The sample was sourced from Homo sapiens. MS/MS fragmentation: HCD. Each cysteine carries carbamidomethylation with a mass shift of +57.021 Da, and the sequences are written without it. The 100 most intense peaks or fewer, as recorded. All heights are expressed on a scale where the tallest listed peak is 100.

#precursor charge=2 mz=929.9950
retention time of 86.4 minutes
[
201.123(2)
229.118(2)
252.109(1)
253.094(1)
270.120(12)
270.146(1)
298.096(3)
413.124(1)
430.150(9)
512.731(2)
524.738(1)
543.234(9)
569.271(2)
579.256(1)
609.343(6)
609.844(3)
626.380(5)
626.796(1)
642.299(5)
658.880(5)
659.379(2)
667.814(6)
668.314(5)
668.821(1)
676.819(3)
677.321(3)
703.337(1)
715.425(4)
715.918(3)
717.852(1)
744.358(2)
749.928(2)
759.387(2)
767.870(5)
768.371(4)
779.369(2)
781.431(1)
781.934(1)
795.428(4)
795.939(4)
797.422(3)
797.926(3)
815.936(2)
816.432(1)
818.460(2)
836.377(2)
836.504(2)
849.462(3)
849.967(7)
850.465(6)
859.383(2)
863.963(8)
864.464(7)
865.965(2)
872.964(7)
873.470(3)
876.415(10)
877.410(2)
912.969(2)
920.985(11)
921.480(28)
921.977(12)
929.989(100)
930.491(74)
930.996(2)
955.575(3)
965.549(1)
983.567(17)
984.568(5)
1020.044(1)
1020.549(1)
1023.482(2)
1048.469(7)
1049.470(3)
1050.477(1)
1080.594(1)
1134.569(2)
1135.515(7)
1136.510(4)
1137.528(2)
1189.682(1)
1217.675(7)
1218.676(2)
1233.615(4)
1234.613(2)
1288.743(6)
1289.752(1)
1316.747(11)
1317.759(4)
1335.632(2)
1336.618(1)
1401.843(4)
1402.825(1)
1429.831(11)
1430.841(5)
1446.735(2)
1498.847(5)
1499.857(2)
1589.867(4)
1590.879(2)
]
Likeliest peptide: EVLAGRPLFPHVLCHN, confident
Modified residues: only the fixed ones; Formula: C84H131N25O21S; Calculated mass: 1857.9672 Da; Explained intensity: 75%; Stretches of unproven order: E1-V2, G5-R6, P7-L8
Labelled peaks:
m/z 929.989: precursor²⁺
m/z 930.491: precursor²⁺+i
m/z 921.480: precursor-NH3²⁺
m/z 983.567: b9
m/z 270.120: y2
m/z 921.977: precursor-NH3²⁺+i
m/z 1429.831: b13
m/z 1316.747: b12
m/z 920.985: precursor-H2O²⁺
m/z 876.415: y7
m/z 430.150: y3
m/z 543.234: y4
m/z 863.963: b15²⁺
m/z 1217.675: b11
m/z 864.464: b15²⁺+i
m/z 609.343: b11²⁺
m/z 642.299: y5
m/z 1430.841: b13+i
m/z 658.880: b12²⁺
m/z 984.568: b9+i
m/z 1589.867: b14
m/z 795.428: b14²⁺
m/z 1233.615: y10
m/z 715.425: b13²⁺
m/z 1317.759: b12+i
m/z 1401.843: a13
m/z 609.844: b11²⁺+i
m/z 298.096: internal CH
m/z 955.575: a9
m/z 930.996: precursor²⁺+2i
m/z 1023.482: y8
m/z 659.379: b12²⁺+i
m/z 1218.676: b11+i
m/z 201.123: a2
m/z 815.936: y14²⁺
m/z 759.387: y13²⁺
m/z 859.383: y7-NH3
m/z 1590.879: b14+i
m/z 229.118: b2
m/z 1446.735: y12
m/z 779.369: y6
m/z 836.504: b8
m/z 744.358: internal PHVLCH
m/z 877.410: y7+i
m/z 1234.613: y10+i
m/z 965.549: b9-H2O
m/z 413.124: y3-NH3
m/z 1189.682: a11
m/z 253.094: y2-NH3
m/z 252.109: y2-H2O
m/z 816.432: y14²⁺+i